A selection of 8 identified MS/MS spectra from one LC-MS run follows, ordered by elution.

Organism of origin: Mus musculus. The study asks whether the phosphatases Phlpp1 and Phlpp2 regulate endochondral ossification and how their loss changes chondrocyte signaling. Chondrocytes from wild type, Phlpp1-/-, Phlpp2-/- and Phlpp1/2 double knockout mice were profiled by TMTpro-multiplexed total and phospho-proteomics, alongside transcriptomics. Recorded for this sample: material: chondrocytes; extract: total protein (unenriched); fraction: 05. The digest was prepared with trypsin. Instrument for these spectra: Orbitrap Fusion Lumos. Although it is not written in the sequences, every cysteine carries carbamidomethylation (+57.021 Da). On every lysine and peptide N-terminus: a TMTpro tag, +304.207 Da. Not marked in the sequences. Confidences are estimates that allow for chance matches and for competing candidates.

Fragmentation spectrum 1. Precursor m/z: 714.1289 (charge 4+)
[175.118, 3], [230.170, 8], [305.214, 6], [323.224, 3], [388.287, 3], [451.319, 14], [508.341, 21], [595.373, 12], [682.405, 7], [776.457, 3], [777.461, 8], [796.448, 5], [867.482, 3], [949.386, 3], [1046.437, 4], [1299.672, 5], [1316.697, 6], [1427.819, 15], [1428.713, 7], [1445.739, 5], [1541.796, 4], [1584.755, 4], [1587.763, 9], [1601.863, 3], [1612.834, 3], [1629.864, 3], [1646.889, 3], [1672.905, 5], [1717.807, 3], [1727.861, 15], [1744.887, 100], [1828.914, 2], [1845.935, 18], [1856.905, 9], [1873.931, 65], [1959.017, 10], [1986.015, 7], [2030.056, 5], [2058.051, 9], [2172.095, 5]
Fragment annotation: 451.319: y1 +K | 508.341: y2 +G | 595.373: y3 +S | 682.405: y4 +S | 796.448: y5 +N | 867.482: y6 +A | 1316.697: b8 | 1445.739: b9 +E | 1629.864: b11 +LA | 1744.887: b12 +D | 1873.931: b13 +E | 2058.051: b15 +IA | 2172.095: b16 +N | 1299.672: b8-17 | 1428.713: b9-17 | 1541.796: b10-17 | 1612.834: b11-17 | 1727.861: b12-17 | 1856.905: b13-17 | 1601.863: a11 | 1845.935: a13 | 2030.056: a15 | 305.214: intact tag
Peptide call: RQAQQERDELADEIANSSGK - confident

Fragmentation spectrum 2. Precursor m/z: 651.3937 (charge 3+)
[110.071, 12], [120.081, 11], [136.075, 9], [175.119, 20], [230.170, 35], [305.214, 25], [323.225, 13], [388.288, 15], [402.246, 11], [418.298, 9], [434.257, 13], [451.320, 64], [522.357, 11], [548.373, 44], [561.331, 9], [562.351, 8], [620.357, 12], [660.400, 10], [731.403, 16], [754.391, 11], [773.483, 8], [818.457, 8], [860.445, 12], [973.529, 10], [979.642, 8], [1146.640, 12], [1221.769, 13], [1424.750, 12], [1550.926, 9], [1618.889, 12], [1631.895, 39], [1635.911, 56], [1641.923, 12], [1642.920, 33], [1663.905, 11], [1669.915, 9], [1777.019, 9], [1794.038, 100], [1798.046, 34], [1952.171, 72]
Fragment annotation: 175.119: y1 +R | 402.246: y3 +LN | 731.403: y6 +ISE | 860.445: y7 +E | 973.529: y8 +I | 434.257: b1 +E | 979.642: b3 +IK | 1221.769: b5 +IE | 1550.926: b8 +ISE | 1952.171: p | 305.214: intact tag
Peptide call: EIKIEISELNR - fairly confident

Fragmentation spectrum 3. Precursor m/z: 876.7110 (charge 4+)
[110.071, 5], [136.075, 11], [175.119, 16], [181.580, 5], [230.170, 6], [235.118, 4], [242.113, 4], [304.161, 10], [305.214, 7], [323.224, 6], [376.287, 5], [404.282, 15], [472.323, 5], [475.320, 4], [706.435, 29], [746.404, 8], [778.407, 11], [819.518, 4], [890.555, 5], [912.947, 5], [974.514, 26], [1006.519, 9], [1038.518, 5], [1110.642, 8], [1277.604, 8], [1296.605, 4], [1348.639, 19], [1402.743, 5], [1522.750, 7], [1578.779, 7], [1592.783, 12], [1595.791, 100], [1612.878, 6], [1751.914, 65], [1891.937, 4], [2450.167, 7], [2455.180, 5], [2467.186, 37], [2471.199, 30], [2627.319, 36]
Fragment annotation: 175.119: y1 +R | 472.323: y4 +AIL | 706.435: y6 +PH | 819.518: y7 +L | 890.555: y8 +A | 1110.642: y10 +GY | 1402.743: y12 +YE | 1612.878: y14 +PI | 1891.937: b16 | 110.071: imm H | 136.075: imm Y | 305.214: intact tag
Peptide call: TTGIVM[Oxidation]DSGDGVTHTVPIYEGYALPHAILR - fairly confident
Further peaks fit a co-eluting peptide: VAGMDVELTVEER, charge 2, m/z 876.46; its peaks: 304.161: y2 | 475.320: b2 | 746.404: y6 | 778.407: b5 | 974.514: y8 | 1006.519: b7 | 1277.604: y11 | 1348.639: y12

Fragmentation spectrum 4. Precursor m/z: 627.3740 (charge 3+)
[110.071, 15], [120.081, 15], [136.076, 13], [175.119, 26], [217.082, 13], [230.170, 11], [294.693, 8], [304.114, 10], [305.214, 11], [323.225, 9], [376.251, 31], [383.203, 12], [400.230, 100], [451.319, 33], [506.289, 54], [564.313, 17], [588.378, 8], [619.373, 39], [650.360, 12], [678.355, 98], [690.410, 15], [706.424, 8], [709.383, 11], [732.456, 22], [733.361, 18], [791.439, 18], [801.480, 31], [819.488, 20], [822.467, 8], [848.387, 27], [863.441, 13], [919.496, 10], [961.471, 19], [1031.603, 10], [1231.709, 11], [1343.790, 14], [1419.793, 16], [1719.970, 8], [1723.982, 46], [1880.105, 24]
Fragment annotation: 175.119: y1 +R | 706.424: y6 | 1419.793: y12 | 1231.709: b8 | 801.480: b4-17 | 1880.105: p | 120.081: imm F | 136.076: imm Y | 305.214: intact tag
Peptide call: RPFIEQVGLVYVR - fairly confident
Further peaks fit a co-eluting peptide: AMGNLQIDFADPQR, charge 3, m/z 627.33; its peaks: 400.230: y3 | 564.313: b3 | 678.355: b4 | 733.361: y6 | 791.439: b5 | 848.387: y7 | 919.496: b6 | 961.471: y8

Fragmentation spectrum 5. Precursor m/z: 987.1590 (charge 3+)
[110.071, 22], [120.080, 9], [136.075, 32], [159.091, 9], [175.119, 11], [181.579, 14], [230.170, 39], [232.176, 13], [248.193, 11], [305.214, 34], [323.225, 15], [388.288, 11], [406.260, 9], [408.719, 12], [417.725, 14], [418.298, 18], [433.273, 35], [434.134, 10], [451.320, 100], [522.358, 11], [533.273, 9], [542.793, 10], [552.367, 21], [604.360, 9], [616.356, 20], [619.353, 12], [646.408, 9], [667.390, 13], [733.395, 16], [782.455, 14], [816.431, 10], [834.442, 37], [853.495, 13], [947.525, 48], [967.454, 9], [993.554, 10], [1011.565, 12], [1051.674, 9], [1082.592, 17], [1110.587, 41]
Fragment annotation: 451.320: y1 +K | 552.367: y2 +T | 782.455: y4 +TE | 853.495: y5 +A | 1011.565: y7 +GT | 433.273: b1 +Q | 619.353: b2 +W | 733.395: b3 +N | 834.442: b4 +T | 947.525: b5 +L | 1110.587: b6 +Y | 993.554: y7-18 | 816.431: b4-18 | 1082.592: a6 | 434.134: internal-CGTD | 136.075: imm Y | 159.091: imm W | 305.214: intact tag
Peptide call: QWNTLYLCGTDEYGTATETK - confident

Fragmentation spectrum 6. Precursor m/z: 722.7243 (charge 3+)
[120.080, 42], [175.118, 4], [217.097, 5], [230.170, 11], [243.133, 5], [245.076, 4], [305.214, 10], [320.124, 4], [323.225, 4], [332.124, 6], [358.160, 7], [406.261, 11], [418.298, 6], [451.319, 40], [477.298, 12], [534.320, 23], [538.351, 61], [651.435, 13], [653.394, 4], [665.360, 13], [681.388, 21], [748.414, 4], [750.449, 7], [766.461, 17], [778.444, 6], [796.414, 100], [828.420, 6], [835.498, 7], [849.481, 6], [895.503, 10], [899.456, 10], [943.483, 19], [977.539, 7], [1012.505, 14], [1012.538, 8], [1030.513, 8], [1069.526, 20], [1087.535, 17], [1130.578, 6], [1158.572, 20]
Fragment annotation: 175.118: y1 +R | 665.360: b4 | 778.444: b5 +I | 849.481: b6 +A | 977.539: b7 +Q | 828.420: y7-64 | 899.456: y8-64 | 1012.538: y9-64 | 750.449: a5 | 305.214: intact tag
Peptide call: M[Oxidation]VGGIAQIIAAQEEM[Oxidation]LR - fairly confident

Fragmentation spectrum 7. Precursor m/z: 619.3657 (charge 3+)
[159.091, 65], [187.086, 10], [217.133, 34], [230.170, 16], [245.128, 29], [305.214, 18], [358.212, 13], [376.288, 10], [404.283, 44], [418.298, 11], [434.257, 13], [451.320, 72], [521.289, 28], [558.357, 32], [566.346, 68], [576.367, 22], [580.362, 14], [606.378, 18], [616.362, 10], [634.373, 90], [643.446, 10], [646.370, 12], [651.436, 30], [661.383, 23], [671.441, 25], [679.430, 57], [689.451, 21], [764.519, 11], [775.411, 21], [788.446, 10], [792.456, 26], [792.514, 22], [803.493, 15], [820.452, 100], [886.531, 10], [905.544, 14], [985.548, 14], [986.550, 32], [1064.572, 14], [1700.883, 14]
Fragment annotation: 451.320: y1 +K | 566.346: y2 +D | 679.430: y3 +I | 792.514: y4 +L | 434.257: b1 +E | 521.289: b2 +S | 634.373: b3 +L | 820.452: b4 +W | 1064.572: b6 +PF | 616.362: b3-18 | 606.378: a3 | 792.456: a4 | 217.133: internal-PF-28 | 245.128: internal-PF | 358.212: internal-PFL | 159.091: imm W | 305.214: intact tag
Peptide call: ESLWPFLIDK - confident

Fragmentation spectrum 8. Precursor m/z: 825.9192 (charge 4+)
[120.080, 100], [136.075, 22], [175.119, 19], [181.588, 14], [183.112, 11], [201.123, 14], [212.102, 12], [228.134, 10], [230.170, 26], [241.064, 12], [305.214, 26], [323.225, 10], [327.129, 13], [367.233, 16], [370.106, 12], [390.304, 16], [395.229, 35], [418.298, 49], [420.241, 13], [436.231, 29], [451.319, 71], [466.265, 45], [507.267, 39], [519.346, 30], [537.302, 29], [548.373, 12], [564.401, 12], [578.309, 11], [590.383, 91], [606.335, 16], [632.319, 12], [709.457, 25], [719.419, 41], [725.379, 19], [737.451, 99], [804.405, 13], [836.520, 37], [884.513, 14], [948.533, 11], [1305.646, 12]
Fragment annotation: 175.119: y1 +R | 436.231: y4 +GFG | 507.267: y5 +A | 606.335: y6 +V | 719.419: y7 +L | 1305.646: y12 | 418.298: b1 +I | 519.346: b2 +T | 590.383: b3 +A | 737.451: b4 +F | 836.520: b5 +V | 390.304: a1 | 709.457: a4 | 212.102: internal-PN | 228.134: internal-LN | 327.129: internal-PND | 120.080: imm F | 305.214: intact tag
Peptide call: ITAFVPNDGCLNFIEENDEVLVAGFGR - fairly confident